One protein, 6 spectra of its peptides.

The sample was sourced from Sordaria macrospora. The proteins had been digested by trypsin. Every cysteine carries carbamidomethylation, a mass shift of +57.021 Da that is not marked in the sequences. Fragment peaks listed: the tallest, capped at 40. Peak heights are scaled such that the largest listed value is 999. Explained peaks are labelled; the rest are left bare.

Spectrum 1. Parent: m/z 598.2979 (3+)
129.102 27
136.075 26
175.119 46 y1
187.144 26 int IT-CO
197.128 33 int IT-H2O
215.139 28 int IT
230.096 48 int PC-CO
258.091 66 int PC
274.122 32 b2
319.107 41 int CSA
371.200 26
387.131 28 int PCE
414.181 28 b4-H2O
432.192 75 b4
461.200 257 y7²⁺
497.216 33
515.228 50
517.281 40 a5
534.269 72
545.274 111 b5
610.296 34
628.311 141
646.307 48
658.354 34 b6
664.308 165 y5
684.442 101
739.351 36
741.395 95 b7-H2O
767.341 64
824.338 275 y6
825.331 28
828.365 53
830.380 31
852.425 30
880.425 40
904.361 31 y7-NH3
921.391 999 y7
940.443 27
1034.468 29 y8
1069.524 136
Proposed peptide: LCSALITLPCESCLR
Confidence: 0.99
Not ruled out: nothing close

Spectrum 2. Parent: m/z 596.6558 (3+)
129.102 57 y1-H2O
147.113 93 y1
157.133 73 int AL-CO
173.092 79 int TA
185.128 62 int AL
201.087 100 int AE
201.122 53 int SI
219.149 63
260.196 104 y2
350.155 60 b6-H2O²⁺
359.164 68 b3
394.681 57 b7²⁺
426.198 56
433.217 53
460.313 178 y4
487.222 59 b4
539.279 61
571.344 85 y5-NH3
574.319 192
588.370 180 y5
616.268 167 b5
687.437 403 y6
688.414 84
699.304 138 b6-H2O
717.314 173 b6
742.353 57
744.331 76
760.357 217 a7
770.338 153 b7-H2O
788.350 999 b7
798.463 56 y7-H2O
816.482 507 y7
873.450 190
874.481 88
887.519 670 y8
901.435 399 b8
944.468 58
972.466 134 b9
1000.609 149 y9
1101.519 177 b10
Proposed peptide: SRDQETALAEVQSILK
Confidence: 0.99
Not ruled out: nothing close

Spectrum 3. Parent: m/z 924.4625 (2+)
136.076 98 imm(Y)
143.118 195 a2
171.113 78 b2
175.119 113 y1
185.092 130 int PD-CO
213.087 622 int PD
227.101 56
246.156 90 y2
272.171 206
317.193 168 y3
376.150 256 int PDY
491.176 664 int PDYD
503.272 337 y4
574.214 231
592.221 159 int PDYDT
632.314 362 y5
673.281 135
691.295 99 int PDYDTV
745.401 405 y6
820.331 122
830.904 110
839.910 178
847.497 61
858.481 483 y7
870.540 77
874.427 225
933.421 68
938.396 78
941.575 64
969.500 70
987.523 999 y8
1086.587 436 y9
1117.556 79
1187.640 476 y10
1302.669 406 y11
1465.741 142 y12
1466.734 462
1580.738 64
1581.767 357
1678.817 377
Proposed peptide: AVPDYDTVELLEWAAR
Confidence: 0.99
Not ruled out: nothing close

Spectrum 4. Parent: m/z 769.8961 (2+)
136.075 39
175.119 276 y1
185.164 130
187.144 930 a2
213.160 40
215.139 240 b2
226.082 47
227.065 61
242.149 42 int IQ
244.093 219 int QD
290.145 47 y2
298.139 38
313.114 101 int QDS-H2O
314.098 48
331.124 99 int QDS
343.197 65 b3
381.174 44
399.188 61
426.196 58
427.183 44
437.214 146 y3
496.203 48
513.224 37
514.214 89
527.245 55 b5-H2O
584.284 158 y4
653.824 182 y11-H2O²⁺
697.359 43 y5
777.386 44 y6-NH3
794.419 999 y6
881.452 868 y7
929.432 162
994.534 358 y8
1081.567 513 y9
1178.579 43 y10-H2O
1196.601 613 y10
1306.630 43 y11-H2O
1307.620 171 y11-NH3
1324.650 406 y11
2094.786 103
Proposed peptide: TIQDSLSPLFFDR
Confidence: 0.99
Not ruled out: nothing close

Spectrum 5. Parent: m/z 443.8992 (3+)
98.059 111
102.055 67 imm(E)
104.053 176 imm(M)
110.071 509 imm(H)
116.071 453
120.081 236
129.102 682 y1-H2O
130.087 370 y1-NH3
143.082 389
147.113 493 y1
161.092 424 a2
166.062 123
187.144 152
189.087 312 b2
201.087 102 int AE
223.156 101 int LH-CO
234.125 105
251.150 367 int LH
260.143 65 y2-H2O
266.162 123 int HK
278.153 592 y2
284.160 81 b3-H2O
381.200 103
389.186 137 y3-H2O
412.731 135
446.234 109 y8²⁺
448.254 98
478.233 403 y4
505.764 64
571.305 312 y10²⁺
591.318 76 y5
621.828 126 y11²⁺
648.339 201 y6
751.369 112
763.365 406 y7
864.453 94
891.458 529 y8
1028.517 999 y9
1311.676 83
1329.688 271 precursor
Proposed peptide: STLHKDGLAEMK
Confidence: 0.99
Not ruled out: nothing close

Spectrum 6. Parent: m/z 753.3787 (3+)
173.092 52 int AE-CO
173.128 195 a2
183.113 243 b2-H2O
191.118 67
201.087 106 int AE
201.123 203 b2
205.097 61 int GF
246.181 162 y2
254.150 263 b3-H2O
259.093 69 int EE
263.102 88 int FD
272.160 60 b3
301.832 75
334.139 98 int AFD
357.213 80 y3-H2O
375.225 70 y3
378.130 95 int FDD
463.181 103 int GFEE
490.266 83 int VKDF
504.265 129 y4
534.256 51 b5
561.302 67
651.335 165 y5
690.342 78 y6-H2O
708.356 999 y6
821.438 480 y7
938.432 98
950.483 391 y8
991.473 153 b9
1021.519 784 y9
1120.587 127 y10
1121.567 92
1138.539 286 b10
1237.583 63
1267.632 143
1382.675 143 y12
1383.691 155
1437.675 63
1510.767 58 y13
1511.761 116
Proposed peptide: LSAFDDVKDFVAELGFEEVK
Confidence: 0.99
Not ruled out: nothing close

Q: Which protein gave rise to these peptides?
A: Uncharacterized protein (SMACR_03655, A0A8S8ZZW3).

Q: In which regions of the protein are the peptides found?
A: AVPDYDTVELLEWAAR (79-94), SRDQETALAEVQSILK (309-324), LSAFDDVKDFVAELGFEEVK (382-401), LCSALITLPCESCLR (462-476), TIQDSLSPLFFDR (593-605), STLHKDGLAEMK (912-923).

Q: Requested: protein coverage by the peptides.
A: 92 of 1012 amino acid residues (9%).